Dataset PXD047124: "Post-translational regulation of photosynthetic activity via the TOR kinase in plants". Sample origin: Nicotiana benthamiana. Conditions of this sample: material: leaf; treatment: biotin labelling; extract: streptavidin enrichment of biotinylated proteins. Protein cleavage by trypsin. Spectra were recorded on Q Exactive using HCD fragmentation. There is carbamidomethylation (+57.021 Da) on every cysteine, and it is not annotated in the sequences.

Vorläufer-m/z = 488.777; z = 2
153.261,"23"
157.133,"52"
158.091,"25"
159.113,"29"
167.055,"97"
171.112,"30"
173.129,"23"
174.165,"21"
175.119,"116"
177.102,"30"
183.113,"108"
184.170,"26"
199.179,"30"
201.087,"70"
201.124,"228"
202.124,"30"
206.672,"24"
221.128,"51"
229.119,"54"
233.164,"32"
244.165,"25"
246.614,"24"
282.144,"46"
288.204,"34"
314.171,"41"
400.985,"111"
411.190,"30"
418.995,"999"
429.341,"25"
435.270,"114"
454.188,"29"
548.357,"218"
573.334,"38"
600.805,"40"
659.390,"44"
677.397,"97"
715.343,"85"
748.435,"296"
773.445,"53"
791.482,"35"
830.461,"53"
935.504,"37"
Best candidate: EVAELFLR
Estimated probability: 50%
Alternative assignments: EVAEIFLR [50%]
Peak assignments (best match): 158.091 (y1-NH3+), 175.119 (y1+), 201.124 (a2+), 202.124 (a2+ iso1), 229.119 (b2+), 282.144 (b3-H2O+), 288.204 (y2+), 314.171 (int(AEL)), 411.190 (b4-H2O+), 435.270 (y3+), 548.357 (y4+), 659.390 (y5-H2O+), 677.397 (y5+), 748.435 (y6+)